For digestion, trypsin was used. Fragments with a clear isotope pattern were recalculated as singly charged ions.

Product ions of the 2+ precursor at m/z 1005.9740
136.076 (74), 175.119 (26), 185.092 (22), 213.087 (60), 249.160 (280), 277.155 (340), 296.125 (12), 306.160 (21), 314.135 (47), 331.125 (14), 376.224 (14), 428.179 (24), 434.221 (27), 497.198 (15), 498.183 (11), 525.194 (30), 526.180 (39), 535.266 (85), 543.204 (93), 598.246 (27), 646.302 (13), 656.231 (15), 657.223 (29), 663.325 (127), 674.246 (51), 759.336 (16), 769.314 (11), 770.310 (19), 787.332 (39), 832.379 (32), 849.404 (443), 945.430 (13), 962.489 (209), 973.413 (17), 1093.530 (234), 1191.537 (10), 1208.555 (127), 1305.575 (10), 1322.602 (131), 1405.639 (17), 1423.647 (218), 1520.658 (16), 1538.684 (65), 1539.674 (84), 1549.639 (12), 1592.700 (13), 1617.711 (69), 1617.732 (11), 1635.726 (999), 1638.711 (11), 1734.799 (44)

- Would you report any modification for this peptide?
  No, nothing to report.

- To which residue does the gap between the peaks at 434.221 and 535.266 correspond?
  Gap 101.045: threonine (T), residue mass 101.048.

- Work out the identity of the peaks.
  Imm-Y = 136.076; y1 = 175.119; internal PD-CO = 185.092; internal PD = 213.087; a2 = 249.160; b2 = 277.155; internal PDT-H2O = 296.125; y2 = 306.160; internal PDT = 314.135; internal DTN = 331.125; b3 = 376.224; internal PDTN = 428.179; y3 = 434.221; y4 = 535.266; internal PDTND = 543.204; y5-NH3 = 646.302; y5 = 663.325; internal PDTNDM = 674.246; y6-NH3 = 832.379; y6 = 849.404; y7 = 962.489; y8 = 1093.530; y9-NH3 = 1191.537; y9 = 1208.555; y10-NH3 = 1305.575; y10 = 1322.602; y11-H2O = 1405.639; y11 = 1423.647; y12-H2O = 1520.658; y12 = 1538.684; y12 13C = 1539.674; y13-H2O = 1617.711; y13 = 1635.726; y14 = 1734.799

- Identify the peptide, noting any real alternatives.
  1. YLVPDTNDMIWQTQMR (confidence 99%)

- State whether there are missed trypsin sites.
  No site was missed.

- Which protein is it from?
  KH domain-containing, RNA-binding, signal transduction-associated protein 2 isoform X1 (LOC118277122, A0A9R0DFV0, Spodoptera frugiperda), residues 198 to 213 (not unique: other genes encoding it, 1).

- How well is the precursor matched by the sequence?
  The expected m/z is 1005.9742, making the error -0.2 ppm.